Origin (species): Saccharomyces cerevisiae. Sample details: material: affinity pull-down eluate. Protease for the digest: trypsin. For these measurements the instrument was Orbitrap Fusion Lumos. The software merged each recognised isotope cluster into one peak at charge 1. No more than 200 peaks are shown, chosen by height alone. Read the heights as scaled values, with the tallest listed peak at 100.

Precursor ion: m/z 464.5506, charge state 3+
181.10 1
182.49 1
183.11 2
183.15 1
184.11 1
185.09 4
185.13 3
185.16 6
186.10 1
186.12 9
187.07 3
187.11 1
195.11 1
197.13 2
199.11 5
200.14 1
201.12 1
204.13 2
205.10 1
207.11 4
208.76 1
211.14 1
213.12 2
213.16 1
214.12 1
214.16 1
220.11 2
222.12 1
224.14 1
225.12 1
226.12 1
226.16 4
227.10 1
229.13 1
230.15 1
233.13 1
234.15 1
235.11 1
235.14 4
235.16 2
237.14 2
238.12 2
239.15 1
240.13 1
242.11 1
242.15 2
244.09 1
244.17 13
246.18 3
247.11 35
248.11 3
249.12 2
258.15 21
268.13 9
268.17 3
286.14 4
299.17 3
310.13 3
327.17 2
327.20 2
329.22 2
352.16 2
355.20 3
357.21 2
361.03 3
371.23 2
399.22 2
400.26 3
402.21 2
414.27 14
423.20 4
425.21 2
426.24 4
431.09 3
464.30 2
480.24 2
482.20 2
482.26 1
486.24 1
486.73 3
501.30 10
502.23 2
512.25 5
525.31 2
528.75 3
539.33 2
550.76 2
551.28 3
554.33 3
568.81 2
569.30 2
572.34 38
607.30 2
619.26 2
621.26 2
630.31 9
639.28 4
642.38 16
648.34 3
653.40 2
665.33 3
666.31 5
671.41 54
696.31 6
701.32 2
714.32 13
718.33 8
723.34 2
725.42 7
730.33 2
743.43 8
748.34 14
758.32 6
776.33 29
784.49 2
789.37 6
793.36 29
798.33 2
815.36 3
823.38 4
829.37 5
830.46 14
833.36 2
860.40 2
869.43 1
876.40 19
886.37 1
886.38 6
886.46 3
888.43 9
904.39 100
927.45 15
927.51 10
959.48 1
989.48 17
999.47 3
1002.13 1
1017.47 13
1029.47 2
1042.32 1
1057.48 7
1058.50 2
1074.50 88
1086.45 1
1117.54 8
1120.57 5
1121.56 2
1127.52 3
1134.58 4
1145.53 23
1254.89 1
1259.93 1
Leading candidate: ADVHDTHQIGAPM, probability 99%
Elemental formula: C58H90N18O20S | Mass error: +0.0 ppm | Share of listed intensity explained: 46% | Backbone bonds with an ion: 9 of 12 | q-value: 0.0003 | Protein: Pyruvate carboxylase 2 (PYC2, P32327) | Residues: 1096-1108 | Precursor neutral mass: 1390.630 Da | Cleavage: one end was not made by the enzyme | Order not fixed by the main ion series: A1-D2, D5-T6, P12-M13
Annotated peaks:
| m/z | ion |
|---|---|
| 187.07 | b2 |
| 214.16 | QI-CO internal |
| 226.12 | GAP internal |
| 237.14 | VH internal |
| 242.15 | QI internal |
| 247.11 | y2 |
| 248.11 | y2 isotope |
| 258.15 | a3 |
| 268.13 | b3-H2O |
| 286.14 | b3 |
| 299.17 | QIG internal |
| 352.16 | DVH internal |
| 423.20 | b4 |
| 482.20 | DTHQ internal |
| 528.75 | b10-H2O(2+) |
| 621.26 | b6-H2O |
| 639.28 | b6 |
| 748.34 | a7 |
| 758.32 | b7-H2O |
| 776.33 | b7 |
| 876.40 | a8 |
| 886.38 | b8-H2O |
| 904.39 | b8 |
| 989.48 | a9 |
| 999.47 | b9-H2O |
| 1017.47 | b9 |
| 1057.48 | b10-NH3 |
| 1074.50 | b10 |
| 1117.54 | a11 |
| 1127.52 | b11-H2O |
| 1145.53 | b11 |